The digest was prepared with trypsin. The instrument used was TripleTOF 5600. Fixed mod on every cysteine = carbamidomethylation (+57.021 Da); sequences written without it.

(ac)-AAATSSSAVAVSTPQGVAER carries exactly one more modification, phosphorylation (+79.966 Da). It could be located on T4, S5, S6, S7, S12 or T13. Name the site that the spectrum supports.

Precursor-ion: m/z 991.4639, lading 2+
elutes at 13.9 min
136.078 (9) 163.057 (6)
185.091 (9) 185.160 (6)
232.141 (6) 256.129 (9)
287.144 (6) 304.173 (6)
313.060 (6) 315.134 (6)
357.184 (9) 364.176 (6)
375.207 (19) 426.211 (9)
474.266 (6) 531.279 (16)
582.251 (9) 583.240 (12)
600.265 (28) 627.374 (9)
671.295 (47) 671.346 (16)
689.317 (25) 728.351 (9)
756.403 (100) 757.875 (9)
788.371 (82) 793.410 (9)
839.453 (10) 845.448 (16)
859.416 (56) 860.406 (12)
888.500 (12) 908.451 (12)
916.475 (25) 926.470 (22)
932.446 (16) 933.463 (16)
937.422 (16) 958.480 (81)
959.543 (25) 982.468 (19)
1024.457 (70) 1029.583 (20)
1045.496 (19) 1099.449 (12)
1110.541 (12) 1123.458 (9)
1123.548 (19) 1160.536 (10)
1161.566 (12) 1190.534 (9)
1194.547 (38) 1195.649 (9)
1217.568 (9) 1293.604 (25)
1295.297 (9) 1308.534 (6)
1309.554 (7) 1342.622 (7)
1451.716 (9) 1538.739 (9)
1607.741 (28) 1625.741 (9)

The site turns out to be T13: (ac)-AAATSSSAVAVST(ph)PQGVAER. The ions y8+ at 937.422 and b12+ at 1045.496 fit T13 and not S12. The signal assigned to b9+ at 788.371, b11+ at 958.480 and y9+ at 1024.457 is compatible with T13 and not with S7. Supporting ion data: b9+ at 788.371, b11+ at 958.480 and y9+ at 1024.457. Fit: T13, not S6.

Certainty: 0.95
Also possible: (ac)-AAATSSSAVAVS(ph)TPQGVAER (0.05)
Fragment annotation (best match): 185.091 = b2+, 256.129 = b3+, 357.184 = y3-H2O+, 474.266 = y4+, 531.279 = y5+, 600.265 = b7-H2O+, 671.295 = b8-H2O+, 689.317 = b8+, 756.403 = y7+, 788.371 = b9+, 839.453 = y8-H3PO4+, 859.416 = b10+, 926.470 = y9-H3PO4+, 937.422 = y8+, 958.480 = b11+, 982.468 = p-H2O++, 1024.457 = y9+, 1045.496 = b12+, 1194.547 = y11+, 1195.649 = y12-H3PO4+, 1293.604 = y12+, 1451.716 = y14+, 1538.739 = y15+, 1607.741 = b17+, 1625.741 = y16+